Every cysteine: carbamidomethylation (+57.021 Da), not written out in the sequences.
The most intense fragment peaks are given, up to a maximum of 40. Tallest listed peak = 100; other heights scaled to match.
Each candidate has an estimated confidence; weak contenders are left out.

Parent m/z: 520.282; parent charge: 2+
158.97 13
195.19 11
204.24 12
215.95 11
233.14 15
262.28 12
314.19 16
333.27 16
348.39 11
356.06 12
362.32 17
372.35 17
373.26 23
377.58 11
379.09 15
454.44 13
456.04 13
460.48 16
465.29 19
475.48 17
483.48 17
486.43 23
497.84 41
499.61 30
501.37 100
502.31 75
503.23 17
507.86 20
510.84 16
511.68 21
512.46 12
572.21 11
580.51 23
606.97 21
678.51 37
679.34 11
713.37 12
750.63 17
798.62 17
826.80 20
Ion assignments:
362.32	y3
580.51	y5
750.63	y7
460.48	b5
678.51	b7
262.28	a3
333.27	a4
511.68	prec-H2O(2+)
Best hit: AAFAVFATNK
ID confidence: 95%
Competing matches: none in contention
Chemical formula: C49H74N12O13 | Calculated monoisotopic mass: 1038.5498 Da | Matched intensity: 19% | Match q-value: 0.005 | Observed mass: 1038.549 Da | Residues whose order the peaks leave open: A1-F3, A4-V5, F6-A7, T8-K10

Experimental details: organism=Verticillium longisporum. Recorded for this sample: strain: Vl43; material: culture supernatant (exoproteome); medium: simulated xylem medium; time: 4 days in test medium after 4 days pre-culture. The proteins had been digested by trypsin. Precursors were fragmented using CID; instrument: LTQ Orbitrap Velos. Fragment tolerance: 0.5 m/z.